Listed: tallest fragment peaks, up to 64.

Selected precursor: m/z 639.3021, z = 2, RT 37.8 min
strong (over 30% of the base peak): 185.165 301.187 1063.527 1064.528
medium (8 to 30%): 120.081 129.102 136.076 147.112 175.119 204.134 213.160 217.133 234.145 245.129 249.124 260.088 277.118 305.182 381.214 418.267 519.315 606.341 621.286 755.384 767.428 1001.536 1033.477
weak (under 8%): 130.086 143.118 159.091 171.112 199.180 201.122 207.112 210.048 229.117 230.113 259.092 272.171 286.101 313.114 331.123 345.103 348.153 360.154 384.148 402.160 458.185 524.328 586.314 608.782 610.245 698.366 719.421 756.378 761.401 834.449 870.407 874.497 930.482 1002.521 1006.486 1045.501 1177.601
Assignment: PFYDGPMPTPR 80%
Precursor neutral mass: 1276.590 Da
Matched peaks: 120.081 (imm. F), 755.384 (y7+), 217.133 (a2+), 175.119 (y1+), 136.076 (imm. Y), 245.129 (b2+), 1033.477 (y9+), 870.407 (y8+), 698.366 (y6+), 272.171 (y2+)

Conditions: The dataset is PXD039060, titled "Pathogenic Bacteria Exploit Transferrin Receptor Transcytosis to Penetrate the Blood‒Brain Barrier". Material from Homo sapiens was analysed. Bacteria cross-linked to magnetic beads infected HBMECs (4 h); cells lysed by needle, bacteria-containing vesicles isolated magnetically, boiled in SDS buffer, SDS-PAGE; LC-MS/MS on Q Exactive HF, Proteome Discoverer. The sample: strain: HBMEC (human brain microvascular endothelial cells). Peptides were generated by digestion with trypsin. Spectra from Q Exactive HF, fragmentation method HCD.